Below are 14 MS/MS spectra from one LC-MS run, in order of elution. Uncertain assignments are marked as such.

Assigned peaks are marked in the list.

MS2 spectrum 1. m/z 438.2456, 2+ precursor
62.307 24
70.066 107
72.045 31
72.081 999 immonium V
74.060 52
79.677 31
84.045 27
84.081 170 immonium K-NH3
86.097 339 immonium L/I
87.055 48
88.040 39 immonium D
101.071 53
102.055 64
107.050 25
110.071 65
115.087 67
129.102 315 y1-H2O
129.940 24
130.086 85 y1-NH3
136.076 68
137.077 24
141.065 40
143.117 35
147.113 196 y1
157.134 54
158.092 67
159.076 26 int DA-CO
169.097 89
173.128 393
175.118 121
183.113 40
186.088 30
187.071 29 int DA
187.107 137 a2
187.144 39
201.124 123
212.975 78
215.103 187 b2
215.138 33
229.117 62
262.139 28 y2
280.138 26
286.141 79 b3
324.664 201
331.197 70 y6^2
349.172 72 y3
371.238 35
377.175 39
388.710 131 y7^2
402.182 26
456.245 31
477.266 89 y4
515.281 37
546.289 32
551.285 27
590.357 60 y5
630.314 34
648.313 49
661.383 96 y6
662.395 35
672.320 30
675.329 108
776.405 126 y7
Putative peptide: VDALKSDK
Match confidence: 99%
Matched intensity: 55%
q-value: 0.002
Species: Bos taurus
Measured neutral mass: 874.477 Da

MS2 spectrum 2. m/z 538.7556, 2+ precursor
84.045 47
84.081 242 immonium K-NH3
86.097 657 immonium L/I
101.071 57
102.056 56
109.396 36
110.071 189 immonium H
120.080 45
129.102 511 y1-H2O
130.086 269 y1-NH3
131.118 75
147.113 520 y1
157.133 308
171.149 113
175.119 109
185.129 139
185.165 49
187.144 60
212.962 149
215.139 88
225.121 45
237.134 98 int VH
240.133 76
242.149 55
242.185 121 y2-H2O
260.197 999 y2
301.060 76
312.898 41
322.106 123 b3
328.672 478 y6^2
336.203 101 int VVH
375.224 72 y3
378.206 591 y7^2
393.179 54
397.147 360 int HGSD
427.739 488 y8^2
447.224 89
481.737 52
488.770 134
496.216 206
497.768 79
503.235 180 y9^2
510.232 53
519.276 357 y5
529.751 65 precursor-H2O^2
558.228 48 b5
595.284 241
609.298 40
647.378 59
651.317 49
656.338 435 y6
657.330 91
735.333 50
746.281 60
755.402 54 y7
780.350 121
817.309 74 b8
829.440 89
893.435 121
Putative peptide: AC[Trioxidation]VVHGSDLK
Match confidence: 90%
Matched intensity: 69%
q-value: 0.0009
Measured neutral mass: 1075.497 Da

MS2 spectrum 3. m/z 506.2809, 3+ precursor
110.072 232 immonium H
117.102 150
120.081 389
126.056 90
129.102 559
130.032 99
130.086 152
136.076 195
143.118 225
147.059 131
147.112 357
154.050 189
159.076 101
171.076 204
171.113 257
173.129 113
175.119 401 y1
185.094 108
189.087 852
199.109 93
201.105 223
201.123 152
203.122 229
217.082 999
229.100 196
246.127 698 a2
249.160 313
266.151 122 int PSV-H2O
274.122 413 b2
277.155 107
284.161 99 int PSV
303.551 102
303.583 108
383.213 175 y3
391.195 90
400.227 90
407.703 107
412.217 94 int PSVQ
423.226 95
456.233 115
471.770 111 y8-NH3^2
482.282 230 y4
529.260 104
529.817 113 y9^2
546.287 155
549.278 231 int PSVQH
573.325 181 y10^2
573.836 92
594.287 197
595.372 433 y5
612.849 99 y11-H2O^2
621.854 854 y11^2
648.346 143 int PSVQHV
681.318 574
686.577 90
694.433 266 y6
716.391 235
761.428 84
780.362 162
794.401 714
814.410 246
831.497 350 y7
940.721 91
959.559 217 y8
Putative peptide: VC[Propionamide]PSVQHVLVAHR isolated at M+1
Match confidence: 99%
Matched intensity: 35%
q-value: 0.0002
Measured neutral mass: 1515.821 Da (M+1 peak)

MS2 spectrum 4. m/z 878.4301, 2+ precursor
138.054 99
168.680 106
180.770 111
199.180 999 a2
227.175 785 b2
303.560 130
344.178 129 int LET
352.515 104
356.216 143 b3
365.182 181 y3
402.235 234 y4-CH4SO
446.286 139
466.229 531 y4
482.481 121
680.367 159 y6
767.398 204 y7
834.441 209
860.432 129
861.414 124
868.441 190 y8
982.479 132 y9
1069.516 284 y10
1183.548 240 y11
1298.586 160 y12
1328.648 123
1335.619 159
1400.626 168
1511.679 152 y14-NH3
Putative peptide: ILETDNSNTSTITM[Oxidation]AK isolated at M+1
Match confidence: 99%
Matched intensity: 72%
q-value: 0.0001
Species: Bos taurus
Measured neutral mass: 1754.846 Da (M+1 peak)

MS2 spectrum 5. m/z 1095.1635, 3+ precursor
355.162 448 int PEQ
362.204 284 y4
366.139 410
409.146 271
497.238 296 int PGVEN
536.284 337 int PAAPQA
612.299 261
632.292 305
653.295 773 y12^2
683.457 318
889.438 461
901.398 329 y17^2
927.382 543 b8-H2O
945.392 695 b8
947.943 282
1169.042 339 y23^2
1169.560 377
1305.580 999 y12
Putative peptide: C[Propionamide]SETPEQVPAAPQAPGVENPPEADC[Propionamide]M[Oxidation]IGTGK isolated at M+2
Match confidence: 55%
Not ruled out: none of these, 45%
Measured neutral mass: 3282.469 Da (M+2 peak)

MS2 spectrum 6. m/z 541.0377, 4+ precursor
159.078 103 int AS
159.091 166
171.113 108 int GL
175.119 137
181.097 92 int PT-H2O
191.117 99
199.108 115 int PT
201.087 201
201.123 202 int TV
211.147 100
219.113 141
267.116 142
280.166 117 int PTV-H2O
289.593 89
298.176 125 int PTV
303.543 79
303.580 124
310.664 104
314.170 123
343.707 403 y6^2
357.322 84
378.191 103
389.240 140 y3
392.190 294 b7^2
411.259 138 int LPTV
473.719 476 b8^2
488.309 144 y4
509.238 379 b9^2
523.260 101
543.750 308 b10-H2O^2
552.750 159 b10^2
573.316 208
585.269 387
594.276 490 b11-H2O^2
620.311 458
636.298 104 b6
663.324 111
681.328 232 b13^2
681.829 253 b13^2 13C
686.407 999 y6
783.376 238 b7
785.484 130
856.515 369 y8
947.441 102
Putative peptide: HRGGPMFYASTVGLPTVLEK isolated at M+1
Match confidence: 99%
Matched intensity: 65%
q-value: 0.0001
Species: Bos taurus
Measured neutral mass: 2160.122 Da (M+1 peak)

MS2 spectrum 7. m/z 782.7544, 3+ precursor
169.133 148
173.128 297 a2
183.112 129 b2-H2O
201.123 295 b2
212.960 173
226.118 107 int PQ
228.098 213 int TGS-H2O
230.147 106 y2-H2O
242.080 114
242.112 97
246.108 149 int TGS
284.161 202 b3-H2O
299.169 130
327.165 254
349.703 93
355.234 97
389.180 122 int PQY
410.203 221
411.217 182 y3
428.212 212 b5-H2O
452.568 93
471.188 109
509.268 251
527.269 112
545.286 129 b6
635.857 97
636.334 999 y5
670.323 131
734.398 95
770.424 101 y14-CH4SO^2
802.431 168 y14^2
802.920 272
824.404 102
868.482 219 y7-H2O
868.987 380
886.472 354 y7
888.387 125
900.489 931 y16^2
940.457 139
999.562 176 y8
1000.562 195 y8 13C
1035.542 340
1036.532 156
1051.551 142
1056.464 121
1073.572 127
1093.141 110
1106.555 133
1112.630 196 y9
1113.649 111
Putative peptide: VTTGSVPVSM[Oxidation]ASVIIHIPQYTK isolated at M+2
Match confidence: 90%
Matched intensity: 55%
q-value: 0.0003
Species: Bos taurus
Measured neutral mass: 2345.241 Da (M+2 peak)

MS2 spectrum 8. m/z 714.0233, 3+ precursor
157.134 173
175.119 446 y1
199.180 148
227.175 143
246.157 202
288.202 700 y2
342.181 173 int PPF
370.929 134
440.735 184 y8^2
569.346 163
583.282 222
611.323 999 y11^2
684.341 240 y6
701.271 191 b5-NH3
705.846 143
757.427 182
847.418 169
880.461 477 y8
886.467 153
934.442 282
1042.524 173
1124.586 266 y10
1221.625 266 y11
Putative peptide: QM[Oxidation]QQWSIPPFPVSGHDIR isolated at M+1
Match confidence: 70%
Not ruled out: QMQQW[Oxidation]SIPPFPVSGHDIR isolated at M+1, 20%
Species: Bos taurus
Measured neutral mass: 2139.048 Da (M+1 peak)

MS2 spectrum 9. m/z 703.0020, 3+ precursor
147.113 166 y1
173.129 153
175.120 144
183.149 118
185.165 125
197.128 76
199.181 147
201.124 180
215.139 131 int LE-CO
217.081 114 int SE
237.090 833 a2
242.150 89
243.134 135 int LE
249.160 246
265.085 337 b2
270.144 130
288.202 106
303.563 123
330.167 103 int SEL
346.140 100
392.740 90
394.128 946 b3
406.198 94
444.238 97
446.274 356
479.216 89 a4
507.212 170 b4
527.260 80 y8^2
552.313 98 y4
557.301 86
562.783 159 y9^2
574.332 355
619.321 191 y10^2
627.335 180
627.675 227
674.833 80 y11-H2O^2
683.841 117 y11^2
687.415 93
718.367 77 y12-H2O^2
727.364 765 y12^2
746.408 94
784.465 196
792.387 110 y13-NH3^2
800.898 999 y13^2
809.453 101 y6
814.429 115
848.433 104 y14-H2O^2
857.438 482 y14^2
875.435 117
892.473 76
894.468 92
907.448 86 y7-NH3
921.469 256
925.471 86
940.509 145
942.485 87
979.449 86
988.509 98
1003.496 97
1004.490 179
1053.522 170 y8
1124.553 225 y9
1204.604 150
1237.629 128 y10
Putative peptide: C[Trioxidation]LELFSELAEDKENYKK
Match confidence: 85%
Not ruled out: none of these, 15%
Matched intensity: 57%
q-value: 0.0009
Measured neutral mass: 2105.984 Da

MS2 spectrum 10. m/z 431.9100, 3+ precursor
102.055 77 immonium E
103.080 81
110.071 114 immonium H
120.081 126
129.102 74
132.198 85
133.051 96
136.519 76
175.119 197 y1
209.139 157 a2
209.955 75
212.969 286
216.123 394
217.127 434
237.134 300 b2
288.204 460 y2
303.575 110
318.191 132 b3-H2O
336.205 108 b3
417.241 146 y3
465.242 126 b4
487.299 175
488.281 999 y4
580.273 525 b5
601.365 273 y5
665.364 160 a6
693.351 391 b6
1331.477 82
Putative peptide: HVVEDLIAQ[Deamidated]IR
Match confidence: 99%
Matched intensity: 67%
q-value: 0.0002
Species: Bos taurus
Measured neutral mass: 1292.708 Da

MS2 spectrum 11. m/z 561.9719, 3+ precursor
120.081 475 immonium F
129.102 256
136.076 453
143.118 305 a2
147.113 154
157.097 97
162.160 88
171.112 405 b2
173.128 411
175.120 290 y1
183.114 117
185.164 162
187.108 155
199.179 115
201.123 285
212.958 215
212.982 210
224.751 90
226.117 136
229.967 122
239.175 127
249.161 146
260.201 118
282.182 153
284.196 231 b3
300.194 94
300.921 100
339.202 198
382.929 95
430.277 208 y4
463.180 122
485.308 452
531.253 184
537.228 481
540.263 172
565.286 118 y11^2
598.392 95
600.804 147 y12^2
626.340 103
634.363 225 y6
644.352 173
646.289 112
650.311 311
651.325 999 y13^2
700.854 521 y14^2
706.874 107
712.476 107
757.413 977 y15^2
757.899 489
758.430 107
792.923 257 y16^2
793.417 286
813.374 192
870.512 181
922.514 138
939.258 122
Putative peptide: VALVTASTDGIGFAIAR and a sodium ion in place of a proton (+21.982 Da), position not fixed by the fragments
Match confidence: 90%
Species: Bos taurus
Measured neutral mass: 1682.894 Da

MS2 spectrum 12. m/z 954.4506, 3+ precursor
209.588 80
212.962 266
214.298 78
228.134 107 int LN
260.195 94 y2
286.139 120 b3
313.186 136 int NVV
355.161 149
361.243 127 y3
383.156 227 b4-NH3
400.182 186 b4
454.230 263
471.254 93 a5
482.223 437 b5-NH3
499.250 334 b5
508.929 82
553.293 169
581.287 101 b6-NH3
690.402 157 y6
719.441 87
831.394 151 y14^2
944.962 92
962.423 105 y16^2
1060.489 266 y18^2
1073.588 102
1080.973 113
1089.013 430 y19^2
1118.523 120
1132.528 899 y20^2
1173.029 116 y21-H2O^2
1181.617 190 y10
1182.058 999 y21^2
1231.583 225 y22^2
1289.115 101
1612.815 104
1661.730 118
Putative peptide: N[Deamidated]GLNVVSGPVFDSDYDGRYDSLETLK
Match confidence: 85%
Not ruled out: none of these, 15%
Matched intensity: 74%
Species: Bos taurus
Measured neutral mass: 2860.330 Da

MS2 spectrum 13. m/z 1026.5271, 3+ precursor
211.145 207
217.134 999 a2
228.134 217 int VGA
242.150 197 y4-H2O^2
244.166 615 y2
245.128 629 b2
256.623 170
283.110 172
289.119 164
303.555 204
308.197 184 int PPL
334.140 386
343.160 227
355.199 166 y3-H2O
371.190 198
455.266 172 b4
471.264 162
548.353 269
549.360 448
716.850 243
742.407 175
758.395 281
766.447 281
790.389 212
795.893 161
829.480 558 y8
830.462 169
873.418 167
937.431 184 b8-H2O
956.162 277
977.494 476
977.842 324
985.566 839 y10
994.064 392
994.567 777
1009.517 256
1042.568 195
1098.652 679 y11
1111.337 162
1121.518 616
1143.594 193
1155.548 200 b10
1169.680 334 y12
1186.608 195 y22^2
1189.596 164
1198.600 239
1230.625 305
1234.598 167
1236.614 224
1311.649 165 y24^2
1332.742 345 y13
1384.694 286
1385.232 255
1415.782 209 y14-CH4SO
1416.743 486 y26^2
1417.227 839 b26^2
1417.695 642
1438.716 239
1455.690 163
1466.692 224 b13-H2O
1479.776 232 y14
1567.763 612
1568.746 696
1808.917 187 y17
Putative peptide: FPPLYSSYAELDTIM[Oxidation]YALGVGASIKEPK isolated at M+1
Match confidence: 90%
Matched intensity: 43%
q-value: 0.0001
Measured neutral mass: 3076.559 Da (M+1 peak)

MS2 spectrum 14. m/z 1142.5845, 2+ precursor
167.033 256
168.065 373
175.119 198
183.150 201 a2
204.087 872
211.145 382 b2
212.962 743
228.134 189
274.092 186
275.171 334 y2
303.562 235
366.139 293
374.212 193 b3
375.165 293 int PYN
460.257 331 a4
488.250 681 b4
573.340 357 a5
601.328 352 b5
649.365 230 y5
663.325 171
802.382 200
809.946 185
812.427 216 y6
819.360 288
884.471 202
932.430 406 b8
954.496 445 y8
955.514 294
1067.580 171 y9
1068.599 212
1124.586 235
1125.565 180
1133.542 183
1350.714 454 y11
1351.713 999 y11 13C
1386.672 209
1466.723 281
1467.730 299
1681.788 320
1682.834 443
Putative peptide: LPYNITDDPWLAAYNFLQK isolated at M+2
Match confidence: 99%
Matched intensity: 46%
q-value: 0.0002
Species: Bos taurus
Measured neutral mass: 2283.154 Da (M+2 peak)

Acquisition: Species: Bos taurus. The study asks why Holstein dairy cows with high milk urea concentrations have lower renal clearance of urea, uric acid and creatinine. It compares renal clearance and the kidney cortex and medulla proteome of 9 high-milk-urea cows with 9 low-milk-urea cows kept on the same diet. The sample: strain: German Holstein; material: kidney cortex and medulla; medium: total mixed ration, 15% crude protein. Protein digestion was performed with trypsin. Mass spectrometer: Q Exactive HF.